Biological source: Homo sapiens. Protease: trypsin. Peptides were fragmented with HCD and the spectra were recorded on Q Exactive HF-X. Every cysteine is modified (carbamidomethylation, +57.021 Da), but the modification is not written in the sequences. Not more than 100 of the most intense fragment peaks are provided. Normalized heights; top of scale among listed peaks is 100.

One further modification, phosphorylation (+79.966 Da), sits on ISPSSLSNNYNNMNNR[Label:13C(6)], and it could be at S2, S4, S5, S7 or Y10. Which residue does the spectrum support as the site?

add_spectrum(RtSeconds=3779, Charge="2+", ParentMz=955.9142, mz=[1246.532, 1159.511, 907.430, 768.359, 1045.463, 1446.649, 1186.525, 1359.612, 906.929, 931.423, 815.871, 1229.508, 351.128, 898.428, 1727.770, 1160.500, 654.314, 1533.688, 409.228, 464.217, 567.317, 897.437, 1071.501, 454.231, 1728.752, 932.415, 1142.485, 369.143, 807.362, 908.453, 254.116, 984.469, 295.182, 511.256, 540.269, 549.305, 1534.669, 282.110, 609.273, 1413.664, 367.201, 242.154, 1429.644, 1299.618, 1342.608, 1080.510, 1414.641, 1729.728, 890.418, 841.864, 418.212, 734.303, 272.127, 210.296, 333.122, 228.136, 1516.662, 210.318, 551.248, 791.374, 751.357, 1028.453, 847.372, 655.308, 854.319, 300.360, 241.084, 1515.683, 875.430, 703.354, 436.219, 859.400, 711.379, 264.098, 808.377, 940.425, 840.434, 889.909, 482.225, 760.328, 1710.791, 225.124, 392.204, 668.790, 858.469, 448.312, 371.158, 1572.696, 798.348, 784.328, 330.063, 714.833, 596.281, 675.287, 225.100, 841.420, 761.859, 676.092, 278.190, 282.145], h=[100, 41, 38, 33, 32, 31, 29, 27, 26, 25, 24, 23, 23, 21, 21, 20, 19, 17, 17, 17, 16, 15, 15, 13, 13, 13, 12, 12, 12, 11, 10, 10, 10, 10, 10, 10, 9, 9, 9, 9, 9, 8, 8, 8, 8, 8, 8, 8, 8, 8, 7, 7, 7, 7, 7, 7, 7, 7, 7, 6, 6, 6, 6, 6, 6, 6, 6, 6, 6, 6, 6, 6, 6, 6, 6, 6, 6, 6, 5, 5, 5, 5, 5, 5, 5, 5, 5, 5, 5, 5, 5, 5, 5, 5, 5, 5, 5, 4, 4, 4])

Localization to S2 is in line with y14++ at 815.871 and y13 at 1533.688; localization to S4 is not. The ions y14++ at 815.871, y12 at 1446.649 and y13 at 1533.688 fit S2 and not S5. Ion evidence (y10 at 1246.532, y11 at 1359.612 and y12 at 1446.649) fits S2, not S7. The site of modification is S2; the peptide is IS[Phospho]PSSLSNNYNNMNNR[Label:13C(6)].

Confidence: 99%
Explained peaks: 1246.532 = y10, 1159.511 = y9, 907.430 = parent-H3PO4++ isotope, 768.359 = y6, 1045.463 = y8, 1446.649 = y12, 1359.612 = y11, 906.929 = parent-H3PO4++, 931.423 = y7, 815.871 = y14++, 1229.508 = y10-NH3, 654.314 = y5, 1533.688 = y13, 409.228 = y3, 567.317 = b6-H3PO4, 454.231 = b5-H3PO4, 1142.485 = y9-NH3, 807.362 = y14-NH3++, 254.116 = PSS-H2O internal, 295.182 = y2, 540.269 = y4, 367.201 = b4-H3PO4, 1429.644 = y12-NH3, 1342.608 = y11-NH3, 734.303 = b7-H2O, 272.127 = PSS internal, 1516.662 = y13-NH3, 1028.453 = y8-NH3, 1515.683 = y13-H2O, 392.204 = y3-NH3, 714.833 = y12-H2O++